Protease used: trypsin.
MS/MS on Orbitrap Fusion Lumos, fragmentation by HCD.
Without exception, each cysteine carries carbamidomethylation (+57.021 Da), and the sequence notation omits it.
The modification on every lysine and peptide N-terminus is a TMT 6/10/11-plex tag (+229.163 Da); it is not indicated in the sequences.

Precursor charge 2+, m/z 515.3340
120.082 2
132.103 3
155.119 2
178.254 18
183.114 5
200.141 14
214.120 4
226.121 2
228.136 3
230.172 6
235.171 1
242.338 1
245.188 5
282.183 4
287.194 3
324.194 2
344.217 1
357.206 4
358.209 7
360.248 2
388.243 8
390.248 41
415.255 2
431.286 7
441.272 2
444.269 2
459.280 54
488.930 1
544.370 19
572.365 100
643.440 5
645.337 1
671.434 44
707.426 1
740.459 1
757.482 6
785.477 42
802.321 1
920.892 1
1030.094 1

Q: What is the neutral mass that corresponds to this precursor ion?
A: The neutral mass is 1028.653 Da, from (m/z − 1.00728) × 2.

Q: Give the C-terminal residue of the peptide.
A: Leucine or isoleucine, i.e. L/I.

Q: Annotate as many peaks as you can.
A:
ion	m/z
y1	132.103
internal NL-CO	200.141
internal VN	214.120
internal NL	228.136
whole tag	230.172
y2	245.188
b1	287.194
a2	360.248
b2	388.243
a3	431.286
b3-H2O	441.272
b3	459.280
a4	544.370
b4	572.365
a5	643.440
b5	671.434
a6	757.482
b6	785.477

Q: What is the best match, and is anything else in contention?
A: GTALVNLL
Assignment confidence: confident

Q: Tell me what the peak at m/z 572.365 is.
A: The ion b4 gives the peak at m/z 572.365; it corresponds to the first 4 residues (GTAL), charge 1+.

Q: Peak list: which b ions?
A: b1, b2, b3, b4, b5 and b6.